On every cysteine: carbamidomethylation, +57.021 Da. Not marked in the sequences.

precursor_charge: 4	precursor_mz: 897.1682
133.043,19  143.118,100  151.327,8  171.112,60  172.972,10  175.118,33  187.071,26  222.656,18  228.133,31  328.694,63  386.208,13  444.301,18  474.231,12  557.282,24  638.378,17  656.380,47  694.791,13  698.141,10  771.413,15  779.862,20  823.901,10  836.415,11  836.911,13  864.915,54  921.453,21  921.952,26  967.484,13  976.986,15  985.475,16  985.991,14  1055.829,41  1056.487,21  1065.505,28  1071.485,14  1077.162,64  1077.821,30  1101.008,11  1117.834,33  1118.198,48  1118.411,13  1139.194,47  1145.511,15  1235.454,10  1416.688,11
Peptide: AVGEPM[Oxidation]RPLAEECCQLGLGLCDQVDDPDLRR
Confidence: confident, 99%
Chemical formula: C146H241N45O52S4 | Theoretical neutral mass: 3584.6480 Da | Matched intensity: 75% | From protein: Importin-4 (IPO4, Q8TEX9) | Taxon: Homo sapiens | Measured neutral mass: 3584.644 Da | Order taken from the database: A1-V2, P5-E12, G19-D22, Q23-D25, P27-D28, L29-R30
Explained peaks: imm. C(cam) = 133.043 | a2 = 143.118 | b2 = 171.112 | y1 = 175.118 | GE internal = 187.071 | y3 2+ = 222.656 | b3 = 228.133 | y5 2+ = 328.694 | y6 2+ = 386.208 | y3 = 444.301 | y9 2+ = 557.282 | y5-H2O = 638.378 | y5 = 656.380 | y6 = 771.413 | y13 2+ = 779.862 | y14 2+ = 836.415 | y14 2+ isotope = 836.911 | y15 2+ = 864.915 | y16 2+ = 921.453 | y16 2+ isotope = 921.952 | y8-H2O = 967.484 | y17-NH3 2+ = 976.986 | y17 2+ = 985.475 | y18-H2O 2+ = 1056.487 | y18 2+ = 1065.505 | y27 3+ = 1077.162 | y29 3+ = 1139.194 | y19 2+ = 1145.511

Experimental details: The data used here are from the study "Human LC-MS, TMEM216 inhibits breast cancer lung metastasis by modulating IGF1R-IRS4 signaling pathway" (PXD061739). The biological material was derived from Homo sapiens. Sample conditions: strain: 293FT; material: cells; genotype: Flag-TMEM216 expression; treatment: Flag pull-down, bait TMEM216; extract: anti-Flag affinity eluate, SDS-PAGE gel band. Proteins were proteolysed with trypsin. Fragment spectra were generated by HCD and measured on Q Exactive.